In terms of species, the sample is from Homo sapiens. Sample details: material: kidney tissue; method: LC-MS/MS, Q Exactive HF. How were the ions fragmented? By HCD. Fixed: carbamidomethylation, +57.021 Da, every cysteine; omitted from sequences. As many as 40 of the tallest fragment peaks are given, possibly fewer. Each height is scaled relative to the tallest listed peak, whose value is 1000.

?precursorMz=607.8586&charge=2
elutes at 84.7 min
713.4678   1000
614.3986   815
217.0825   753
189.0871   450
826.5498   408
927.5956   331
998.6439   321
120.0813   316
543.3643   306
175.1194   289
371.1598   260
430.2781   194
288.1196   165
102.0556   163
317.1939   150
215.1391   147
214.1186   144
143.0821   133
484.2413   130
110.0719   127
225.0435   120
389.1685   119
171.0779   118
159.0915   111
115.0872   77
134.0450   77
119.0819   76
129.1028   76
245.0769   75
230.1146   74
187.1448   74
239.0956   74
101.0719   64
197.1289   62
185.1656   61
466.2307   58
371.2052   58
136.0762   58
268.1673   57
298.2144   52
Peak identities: 102.06: Imm-E, 115.09: AA-CO internal, 143.08: AA internal, 175.12: y1+, 187.14: TL-CO internal, 189.09: a2+, 197.13: TL-H2O internal, 215.14: TL internal, 217.08: b2+, 288.12: b3+, 298.21: ALL internal, 317.19: y3+, 371.16: b4-H2O+, 389.17: b4+, 430.28: y4+, 484.24: b5-H2O+, 543.36: y5+, 614.40: y6+, 713.47: y7+, 826.55: y8+, 927.60: y9+, 998.64: y10+
Peptide matches: {"SEATLVALLAAR": "99%"}
Modified residues: none | Calculated monoisotopic mass: 1213.7030 Da | Precursor mass error: -0.3 ppm | Share of listed intensity explained: 79% | Backbone bonds with an ion: 9 of 11 | Protein: Aromatic-L-amino-acid decarboxylase (DDC, P20711) | Residues: 149-160 | Stretches of unproven order: S1-E2